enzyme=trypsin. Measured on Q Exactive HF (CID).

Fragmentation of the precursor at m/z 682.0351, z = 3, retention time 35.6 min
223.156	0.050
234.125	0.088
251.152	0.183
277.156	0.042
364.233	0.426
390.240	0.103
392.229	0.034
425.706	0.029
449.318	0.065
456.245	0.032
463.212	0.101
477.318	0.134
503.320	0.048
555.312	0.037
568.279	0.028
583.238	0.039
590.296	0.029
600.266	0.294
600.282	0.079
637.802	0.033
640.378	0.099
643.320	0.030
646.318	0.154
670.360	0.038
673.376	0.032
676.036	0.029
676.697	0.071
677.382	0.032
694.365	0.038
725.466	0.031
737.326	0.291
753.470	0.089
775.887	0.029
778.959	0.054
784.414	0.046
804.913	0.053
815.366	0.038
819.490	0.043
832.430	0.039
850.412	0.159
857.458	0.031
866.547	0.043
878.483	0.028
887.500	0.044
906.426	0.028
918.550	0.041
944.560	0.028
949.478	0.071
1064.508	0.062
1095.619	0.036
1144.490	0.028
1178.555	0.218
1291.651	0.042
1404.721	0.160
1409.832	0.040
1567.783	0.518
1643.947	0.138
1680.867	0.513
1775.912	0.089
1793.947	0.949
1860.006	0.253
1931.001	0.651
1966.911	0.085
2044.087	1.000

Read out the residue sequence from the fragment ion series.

With m/z 682.0351 and charge 3+, the precursor has a neutral mass of 2043.083 Da.

y series, read from the C-terminus, starting from water plus a proton (19.018):
y? 463.212: +444.194 = an unresolved gap
y? 600.266: +137.054 = H
y? 737.326: +137.060 = H
y? 850.412: +113.086 = L/I
y? 949.478: +99.066 = V
y? 1064.508: +115.030 = D
y? 1178.555: +114.047 = N
y? 1291.651: +113.096 = L/I
y? 1404.721: +113.070 = L/I
y? 1567.783: +163.062 = Y
y? 1680.867: +113.084 = L/I
y? 1793.947: +113.080 = L/I
y? 1931.001: +137.054 = H
Whole peptide (MH+) minus the last y ion: 113.09 = L/I

Reading the b ions from the N-terminus, with a proton (1.007) as the start:
b2 251.152: +250.145 = a gap that could be H + L/I
b3 364.233: +113.081 = L/I
b4 477.318: +113.085 = L/I
b5 640.378: +163.060 = Y
b6 753.470: +113.092 = L/I
b7 866.547: +113.077 = L/I
b9 1095.619: +229.072 = a gap that could be D + N

The steps fix LHLLYLLNDVLHH<444.194>, where a mass stands for residues that they leave open. L = Leu or Ile.

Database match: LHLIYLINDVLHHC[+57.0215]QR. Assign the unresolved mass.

- C[+57.0215]QR: calculated 444.190, observed 444.194
The whole peptide comes to 2043.084 Da, against 2043.083 measured.

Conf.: 0.99
Peak identities:
mz,ion
223.156,a2
251.152,b2
277.156,int IY
364.233,b3
390.240,int LIY
425.706,y6(2+)
456.245,int LIND
463.212,y3
477.318,b4
503.320,int LIYL
583.238,y4-NH3
600.266,y4
637.802,y10-NH3(2+)
640.378,b5
646.318,y10(2+)
676.036,precursor-H2O(3+)
725.466,a6
737.326,y5
753.470,b6
775.887,y12-NH3(2+)
832.430,y13-NH3(2+)
850.412,y6
866.547,b7
949.478,y7
1064.508,y8
1095.619,b9
1178.555,y9
1291.651,y10
1404.721,y11
1567.783,y12
1680.867,y13
1775.912,y14-H2O
1793.947,y14
1931.001,y15
2044.087,precursor